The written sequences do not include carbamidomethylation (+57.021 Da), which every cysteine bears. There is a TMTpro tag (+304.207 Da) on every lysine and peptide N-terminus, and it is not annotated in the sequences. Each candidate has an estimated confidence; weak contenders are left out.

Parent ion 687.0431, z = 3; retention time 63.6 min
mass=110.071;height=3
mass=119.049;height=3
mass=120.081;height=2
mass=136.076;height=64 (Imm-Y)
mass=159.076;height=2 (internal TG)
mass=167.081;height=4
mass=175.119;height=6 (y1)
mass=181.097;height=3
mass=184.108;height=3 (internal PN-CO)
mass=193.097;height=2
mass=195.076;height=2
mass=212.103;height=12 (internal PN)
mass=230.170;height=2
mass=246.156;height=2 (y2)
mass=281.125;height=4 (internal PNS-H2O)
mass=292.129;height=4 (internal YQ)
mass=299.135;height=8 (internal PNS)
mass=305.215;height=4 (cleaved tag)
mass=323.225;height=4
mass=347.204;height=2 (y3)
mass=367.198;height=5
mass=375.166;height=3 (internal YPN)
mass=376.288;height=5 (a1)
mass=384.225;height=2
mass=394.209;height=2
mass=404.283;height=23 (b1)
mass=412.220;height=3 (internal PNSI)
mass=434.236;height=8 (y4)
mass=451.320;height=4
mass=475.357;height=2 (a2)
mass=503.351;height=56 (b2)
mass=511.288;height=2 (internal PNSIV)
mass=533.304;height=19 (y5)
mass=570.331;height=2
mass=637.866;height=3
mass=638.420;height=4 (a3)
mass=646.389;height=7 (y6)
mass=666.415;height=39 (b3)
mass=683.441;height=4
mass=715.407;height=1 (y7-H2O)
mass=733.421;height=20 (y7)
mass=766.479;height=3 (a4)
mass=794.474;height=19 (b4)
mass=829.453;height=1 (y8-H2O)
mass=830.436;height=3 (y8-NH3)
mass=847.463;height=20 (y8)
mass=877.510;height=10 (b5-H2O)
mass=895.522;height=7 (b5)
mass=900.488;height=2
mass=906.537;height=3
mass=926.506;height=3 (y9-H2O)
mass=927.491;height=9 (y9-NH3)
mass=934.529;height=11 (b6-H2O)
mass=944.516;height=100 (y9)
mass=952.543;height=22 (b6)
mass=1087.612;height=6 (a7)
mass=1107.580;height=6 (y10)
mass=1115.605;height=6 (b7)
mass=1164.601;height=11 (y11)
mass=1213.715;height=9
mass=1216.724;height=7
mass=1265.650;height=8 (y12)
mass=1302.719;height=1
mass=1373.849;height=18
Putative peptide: VVYQTGYPNSIVSTAR - secure, 99%
Modified residues: only the fixed ones
Calculated monoisotopic mass: 2058.1070 Da
Error: +0.2 ppm
Explained intensity: 86%
Cleavages seen: 15 of 15
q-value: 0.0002
Protein: SKI3 subunit of superkiller complex (Skic3, D3ZL50)
Residues: 1507-1522
Protein's organism: Rattus norvegicus

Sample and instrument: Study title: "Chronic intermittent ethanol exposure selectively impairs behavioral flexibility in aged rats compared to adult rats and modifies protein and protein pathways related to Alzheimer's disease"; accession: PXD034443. Organism(s): Rattus norvegicus. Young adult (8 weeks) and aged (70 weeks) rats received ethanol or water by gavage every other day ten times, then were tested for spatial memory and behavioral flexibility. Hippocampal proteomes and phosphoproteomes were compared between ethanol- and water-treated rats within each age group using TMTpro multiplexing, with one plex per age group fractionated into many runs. Conditions of this sample: material: hippocampus; time: aged (70 weeks old at start); tmt mix: ethanol gavage and water gavage rats; fraction: 9. The peptides result from digestion with trypsin. What were the spectra measured on? Q Exactive HF.